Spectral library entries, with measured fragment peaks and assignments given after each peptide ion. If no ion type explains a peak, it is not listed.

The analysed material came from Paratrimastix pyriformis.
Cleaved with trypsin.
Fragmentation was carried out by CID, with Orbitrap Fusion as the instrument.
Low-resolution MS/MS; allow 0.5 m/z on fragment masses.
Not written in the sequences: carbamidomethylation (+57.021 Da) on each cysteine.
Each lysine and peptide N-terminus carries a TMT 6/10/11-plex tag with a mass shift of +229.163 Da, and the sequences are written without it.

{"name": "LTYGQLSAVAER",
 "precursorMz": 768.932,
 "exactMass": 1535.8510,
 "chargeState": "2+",
 "peakList": [[315.3, 16, "a1"], [343.3, 31, "b1"], [358.2, 6, "y3-NH3"], [375.2, 5, "y3"], [416.3, 4, "a2"], [426.2, 4, "b2-H2O"], [444.3, 26, "b2"], [474.2, 5, "y4"], [545.3, 7, "y5"], [579.3, 10, "a3"], [589.4, 8, "b3-H2O"], [607.3, 20, "b3"], [632.3, 17, "y6"], [664.4, 11, "b4"], [745.3, 15, "y7"], [760.3, 50, "parent-H2O++"], [792.4, 29, "b5"], [873.4, 8, "y8"], [877.6, 5, "a6"], [905.6, 23, "b6"], [930.5, 50, "y9"], [974.7, 4, "b7-H2O"], [992.5, 14, "b7"], [1045.6, 12, "b8-H2O"], [1063.6, 24, "b8"], [1064.7, 4, "b8 13C"], [1093.6, 47, "y10"], [1194.7, 100, "y11"], [1195.7, 11, "y11 13C"], [1233.8, 14, "b10"], [1362.9, 40, "b11"], [1363.8, 5, "b11 13C"]]}
Posterior probability: 0.99